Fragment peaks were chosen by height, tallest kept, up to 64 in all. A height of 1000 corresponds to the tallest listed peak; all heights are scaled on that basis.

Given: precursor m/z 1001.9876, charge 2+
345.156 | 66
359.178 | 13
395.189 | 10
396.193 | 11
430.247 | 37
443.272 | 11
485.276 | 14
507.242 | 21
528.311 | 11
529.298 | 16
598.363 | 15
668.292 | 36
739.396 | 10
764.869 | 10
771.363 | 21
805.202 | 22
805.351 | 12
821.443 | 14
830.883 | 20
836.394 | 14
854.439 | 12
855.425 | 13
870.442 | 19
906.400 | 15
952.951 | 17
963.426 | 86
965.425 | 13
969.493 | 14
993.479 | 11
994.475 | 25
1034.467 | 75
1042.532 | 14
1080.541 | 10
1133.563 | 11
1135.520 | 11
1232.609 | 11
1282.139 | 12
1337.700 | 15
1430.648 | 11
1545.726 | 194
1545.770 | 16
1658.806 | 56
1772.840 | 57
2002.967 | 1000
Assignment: VMNLPESVVAGTHYSQDR (99%)
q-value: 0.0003
Taxon: Mus musculus
Neutral mass: 2001.961 Da
Residues whose order the peaks leave open: V1-M2, P5-S7, Y14-R18
Matched peaks: y(14) (1545.726), y(8) (963.426), y(9) (1034.467), b(3) (345.156), y(16) (1772.840), y(15) (1658.806), y(5) (668.292), b(7) (771.363), b(8) (870.442), y(7) (906.400), b(9) (969.493), y(6) (805.351), prec-NH3++ (993.479), y(13)-H2O (1430.648), y(11) (1232.609), b(11)-NH3 (1080.541), y(14)-NH3++ (764.869)

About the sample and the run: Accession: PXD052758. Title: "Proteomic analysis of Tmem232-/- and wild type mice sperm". The biological material was derived from Mus musculus. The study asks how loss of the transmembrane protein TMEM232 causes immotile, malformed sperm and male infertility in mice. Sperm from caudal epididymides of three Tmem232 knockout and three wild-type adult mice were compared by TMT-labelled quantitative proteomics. Cleaved with trypsin. Spectra from timsTOF Pro. The software merged each recognised isotope cluster into one peak at charge 1.